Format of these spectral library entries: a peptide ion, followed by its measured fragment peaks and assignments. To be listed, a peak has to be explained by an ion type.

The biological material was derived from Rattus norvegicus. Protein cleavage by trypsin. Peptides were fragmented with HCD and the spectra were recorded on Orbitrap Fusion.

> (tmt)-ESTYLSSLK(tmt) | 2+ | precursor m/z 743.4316
(136.08,9.9) "Y immonium"
(230.17,100.0) "tag ion"
(331.22,19.1) "a1"
(334.14,3.3) "internal-STY-H2O"
(352.15,2.3) "internal-STY"
(359.21,23.9) "b1"
(376.28,33.3) "y1"
(418.25,5.6) "a2"
(428.23,2.3) "b2-H2O"
(446.24,16.6) "b2"
(489.36,9.0) "y2"
(519.30,12.1) "a3"
(529.28,5.1) "b3-H2O"
(547.29,27.5) "b3"
(576.39,13.7) "y3"
(645.41,2.1) "y4-H2O"
(663.42,18.6) "y4"
(682.36,20.5) "a4"
(692.35,7.3) "b4-H2O"
(710.36,29.5) "b4"
(734.43,2.7) "precursor-H2O^2"
(776.51,10.2) "y5"
(795.44,6.4) "a5"
(823.44,15.7) "b5"
(882.48,3.3) "a6"
(892.46,4.6) "b6-H2O"
(910.47,7.8) "b6"
(939.57,4.0) "y6"
(969.51,3.2) "a7"
(979.49,6.4) "b7-H2O"
(997.50,6.8) "b7"
(1040.62,2.8) "y7"
(1127.65,4.4) "y8"
How sure: very strong

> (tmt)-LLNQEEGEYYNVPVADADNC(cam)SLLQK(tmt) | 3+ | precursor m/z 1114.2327
(136.08,100.0) "Y immonium"
(169.13,38.2) "internal-VP-CO"
(187.07,14.4) "internal-EG"
(197.13,17.7) "internal-VP"
(214.12,4.8) "internal-NV"
(230.17,89.7) "tag ion"
(241.08,5.4) "internal-EE-H2O"
(258.11,4.4) "internal-QE"
(259.09,4.3) "internal-EE"
(268.17,16.7) "internal-PVA"
(275.08,5.9) "internal-NC(cam)"
(278.11,10.2) "internal-YN"
(315.26,7.7) "a1"
(316.11,5.4) "internal-EEG"
(343.25,36.6) "b1"
(376.28,54.3) "y1"
(383.19,14.8) "internal-PVAD"
(428.34,6.7) "a2"
(456.34,29.3) "b2"
(486.32,5.4) "y2-H2O"
(487.31,10.3) "y2-NH3"
(504.33,41.4) "y2"
(540.24,5.6) "internal-YYNV"
(569.26,7.5) "internal-PVADAD"
(570.38,31.0) "b3"
(617.42,29.9) "y3"
(670.45,7.2) "a4"
(698.44,35.2) "b4"
(730.50,13.0) "y4"
(799.49,8.8) "a5"
(817.53,11.5) "y5"
(827.48,32.0) "b5"
(928.53,6.7) "a6"
(939.50,6.4) "b6-NH3"
(956.52,24.1) "b6"
(977.56,7.1) "y6"
(1013.54,20.7) "b7"
(1091.61,5.7) "y7"
(1092.61,6.5) "y7 13C"
(1125.57,5.8) "b8-NH3"
(1142.59,65.7) "b8"
(1206.63,4.0) "y8"
(1277.66,10.2) "y9"
(1305.65,10.5) "b9"
(1306.65,11.4) "b9 13C"
How sure: very strong

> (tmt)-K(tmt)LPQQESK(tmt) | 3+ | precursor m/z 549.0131
(230.17,100.0) "tag ion"
(294.22,49.2) "b1^2"
(350.76,39.7) "b2^2"
(376.28,28.1) "y1"
(463.31,48.5) "y2"
(527.35,18.5) "b5^2"
(543.34,20.9) "precursor-NH3^3"
(559.43,8.4) "a1"
(587.43,36.1) "b1"
(591.87,16.6) "b6^2"
(592.35,24.9) "y3"
(672.52,9.0) "a2"
(700.51,16.9) "b2"
(703.38,12.8) "y4-NH3"
(720.41,29.2) "y4"
(831.44,11.9) "y5-NH3"
(848.47,8.0) "y5"
(945.52,64.3) "y6"
(1058.61,15.8) "y7"
How sure: very strong